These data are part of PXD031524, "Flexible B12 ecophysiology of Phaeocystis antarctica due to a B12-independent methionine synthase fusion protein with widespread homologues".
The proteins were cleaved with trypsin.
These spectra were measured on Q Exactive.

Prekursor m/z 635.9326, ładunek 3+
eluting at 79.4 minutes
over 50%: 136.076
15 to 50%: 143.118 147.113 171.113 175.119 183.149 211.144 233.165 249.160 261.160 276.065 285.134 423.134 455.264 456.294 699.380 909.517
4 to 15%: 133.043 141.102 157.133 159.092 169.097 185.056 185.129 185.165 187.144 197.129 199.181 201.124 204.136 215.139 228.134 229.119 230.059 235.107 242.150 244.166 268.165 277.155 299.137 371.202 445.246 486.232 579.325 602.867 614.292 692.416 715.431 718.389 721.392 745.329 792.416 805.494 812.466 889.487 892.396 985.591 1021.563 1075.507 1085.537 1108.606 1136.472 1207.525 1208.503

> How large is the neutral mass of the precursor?
Take the m/z, subtract 1.00728, multiply what remains by 3, and you get 1904.776 Da.

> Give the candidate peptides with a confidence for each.
YIC(+57.02)DFADEFMQDHSK, probability 0.99

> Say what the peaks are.
immonium C(cam) (133.043); immonium Y (136.076); y_1 (147.113); y_4-NH3^2+ (235.107); a_2 (249.160); b_2 (277.155); y_5-NH3^2+ (299.137); y_3 (371.202); internal-C(+57.02)DF (423.134); y_4 (486.232); y_5 (614.292); y_6 (745.329); y_7 (892.396); y_9 (1136.472); y_10 (1207.525)